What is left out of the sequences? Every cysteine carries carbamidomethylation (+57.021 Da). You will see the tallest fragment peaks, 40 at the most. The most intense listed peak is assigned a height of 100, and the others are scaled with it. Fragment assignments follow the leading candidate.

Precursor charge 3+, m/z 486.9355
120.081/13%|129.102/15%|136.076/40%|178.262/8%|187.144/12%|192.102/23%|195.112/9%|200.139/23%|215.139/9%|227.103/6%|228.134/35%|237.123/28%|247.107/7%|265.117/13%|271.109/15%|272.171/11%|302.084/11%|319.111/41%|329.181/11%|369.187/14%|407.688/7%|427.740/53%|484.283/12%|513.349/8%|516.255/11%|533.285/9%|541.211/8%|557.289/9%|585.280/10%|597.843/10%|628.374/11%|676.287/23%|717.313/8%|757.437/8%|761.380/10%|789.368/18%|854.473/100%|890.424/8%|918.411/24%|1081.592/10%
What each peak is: 136.076 Y immonium, 187.144 TI-CO internal, 200.139 IN-CO internal, 215.139 TI internal, 227.103 PE internal, 228.134 IN internal, 237.123 a2+, 247.107 b2-H2O+, 265.117 b2+, 272.171 y2+, 329.181 TIN internal, 427.740 y7++, 484.283 y8++, 513.349 y4+, 597.843 y10++, 628.374 y5+, 854.473 y7+, 1081.592 y9+
Best candidate: YTINIPEDLKPR
P(correct): 99%
Calculated mass: 1457.7878 Da
Precursor mass error: -2.2 ppm
Bonds covered: 7 of 11
Precursor neutral mass: 1457.785 Da
Residues whose order the peaks leave open: Y1-T2, P6-E7, L9-K10, P11-R12

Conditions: The sample is from Mus musculus. Enzyme used for proteolysis: trypsin. Note that the data were acquired on Orbitrap Fusion Lumos with HCD fragmentation.